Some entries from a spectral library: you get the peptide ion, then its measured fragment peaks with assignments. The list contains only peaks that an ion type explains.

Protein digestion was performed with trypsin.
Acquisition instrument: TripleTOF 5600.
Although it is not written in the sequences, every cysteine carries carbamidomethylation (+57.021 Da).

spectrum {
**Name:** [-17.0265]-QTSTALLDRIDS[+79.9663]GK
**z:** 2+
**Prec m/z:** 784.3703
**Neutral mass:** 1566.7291
| Ion m/z | Abund | assignment |
| ---: | ---: | ---: |
| 195.076 | 11 | b2-H2O |
| 273.155 | 16 | y3-H3PO4 |
| 371.133 | 16 | y3 |
| 383.155 | 91 | b4-H2O |
| 388.185 | 36 | y4-H3PO4 |
| 454.193 | 108 | b5-H2O |
| 472.209 | 64 | b5 |
| 535.301 | 27 | y10-H3PO4++ |
| 585.294 | 45 | b6 |
| 657.375 | 24 | y6-H3PO4 |
| 772.392 | 33 | y7-H3PO4 |
| 870.371 | 16 | y7 |
| 885.480 | 70 | y8-H3PO4 |
| 969.488 | 32 | b9 |
| 983.456 | 27 | y8 |
| 998.566 | 96 | y9-H3PO4 |
| 1069.607 | 54 | y10-H3PO4 |
| 1082.591 | 16 | b10 |
| 1197.625 | 11 | b11 |
| 1266.624 | 16 | b12-H3PO4 |
| 1567.737 | 999 | precursor |
}
Match probability: 99%

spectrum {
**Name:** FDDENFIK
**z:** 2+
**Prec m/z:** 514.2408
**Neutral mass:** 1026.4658
| Ion m/z | Abund | assignment |
| ---: | ---: | ---: |
| 120.081 | 999 | imm. F |
| 129.103 | 65 | y1-H2O |
| 130.084 | 35 | y1-NH3 |
| 231.061 | 85 | internal DD |
| 235.111 | 132 | a2 |
| 244.094 | 59 | internal EN |
| 245.077 | 115 | internal DE |
| 260.197 | 104 | y2 |
| 262.120 | 46 | internal NF |
| 263.105 | 72 | b2 |
| 360.104 | 52 | internal DDE |
| 378.133 | 39 | b3 |
| 407.264 | 46 | y3 |
| 474.144 | 66 | internal DDEN |
| 506.188 | 91 | internal DENF |
| 521.305 | 91 | y4 |
| 604.192 | 33 | b5-NH3 |
| 621.222 | 85 | b5 |
| 650.349 | 119 | y5 |
| 765.378 | 534 | y6 |
| 768.286 | 26 | b6 |
| 862.389 | 59 | y7-H2O |
| 863.367 | 32 | b7-H2O |
| 880.403 | 533 | y7 |
}
Match probability: 99%

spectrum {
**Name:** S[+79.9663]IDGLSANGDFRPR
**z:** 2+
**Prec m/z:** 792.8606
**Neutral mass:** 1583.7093
| Ion m/z | Abund | assignment |
| ---: | ---: | ---: |
| 272.173 | 33 | y2 |
| 298.142 | 18 | b3-H3PO4 |
| 355.161 | 32 | b4-H3PO4 |
| 510.261 | 15 | y9++ |
| 575.339 | 104 | y4 |
| 586.797 | 14 | y11-NH3++ |
| 652.822 | 18 | y12++ |
| 709.367 | 41 | y13++ |
| 730.361 | 16 | y6-NH3 |
| 743.876 | 595 | precursor-H3PO4++ |
| 784.335 | 18 | precursor-NH3++ |
| 844.398 | 28 | y7-NH3 |
| 861.429 | 13 | y7 |
| 1002.480 | 44 | y9-NH3 |
| 1019.495 | 23 | y9 |
| 1189.604 | 95 | y11 |
| 1215.567 | 13 | b12-H3PO4 |
| 1584.723 | 999 | precursor |
}
Match probability: 99%

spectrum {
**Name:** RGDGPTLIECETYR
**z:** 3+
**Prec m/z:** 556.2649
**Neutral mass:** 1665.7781
| Ion m/z | Abund | assignment |
| ---: | ---: | ---: |
| 312.128 | 192 | b3-NH3 |
| 329.156 | 231 | b3 |
| 439.228 | 350 | y3 |
| 566.259 | 311 | b6-H2O |
| 568.275 | 310 | y4 |
| 584.274 | 577 | b6 |
| 669.366 | 425 | a7 |
| 697.360 | 999 | b7 |
| 728.301 | 671 | y5 |
| 810.447 | 269 | b8 |
| 857.348 | 730 | y6 |
| 970.422 | 269 | y7 |
}
Match probability: 99%

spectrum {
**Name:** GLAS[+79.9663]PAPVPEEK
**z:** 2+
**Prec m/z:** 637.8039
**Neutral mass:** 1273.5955
| Ion m/z | Abund | assignment |
| ---: | ---: | ---: |
| 129.101 | 67 | y1-H2O |
| 143.117 | 71 | a2 |
| 258.149 | 178 | y2-H2O |
| 276.155 | 143 | y2 |
| 311.173 | 71 | b4-H3PO4 |
| 479.259 | 160 | b6-H3PO4 |
| 502.249 | 999 | y4 |
| 503.773 | 222 | y10-H3PO4++ |
| 588.820 | 342 | precursor-H3PO4++ |
| 601.315 | 58 | y5 |
| 675.381 | 187 | b8-H3PO4 |
| 698.377 | 329 | y6 |
| 769.398 | 169 | y7 |
| 866.469 | 169 | y8 |
| 935.493 | 35 | y9-H3PO4 |
| 999.439 | 55 | b10 |
| 1006.504 | 45 | y10-H3PO4 |
| 1033.451 | 40 | y9 |
}
Match probability: 99%